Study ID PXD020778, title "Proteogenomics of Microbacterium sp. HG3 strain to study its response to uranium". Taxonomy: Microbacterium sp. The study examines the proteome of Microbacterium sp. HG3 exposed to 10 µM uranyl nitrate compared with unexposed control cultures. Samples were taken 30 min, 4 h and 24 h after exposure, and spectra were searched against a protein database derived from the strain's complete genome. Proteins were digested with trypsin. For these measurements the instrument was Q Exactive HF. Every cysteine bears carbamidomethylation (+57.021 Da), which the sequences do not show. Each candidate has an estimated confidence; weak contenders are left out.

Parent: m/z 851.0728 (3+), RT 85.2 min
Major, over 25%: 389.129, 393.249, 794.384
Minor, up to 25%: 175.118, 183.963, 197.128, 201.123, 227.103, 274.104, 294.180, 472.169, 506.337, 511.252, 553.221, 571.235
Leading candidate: TGDDTVPPVVLTM(+15.99)TQADPWSNYK
Reliability: uncertain
Peak assignments:
197.128: internal VP
201.123: internal TV
274.104: b3
294.180: internal VPP
389.129: b4
393.249: internal VPPV
472.169: b5-18
506.337: internal PPVVL
511.252: y4
571.235: b6-18
794.384: y6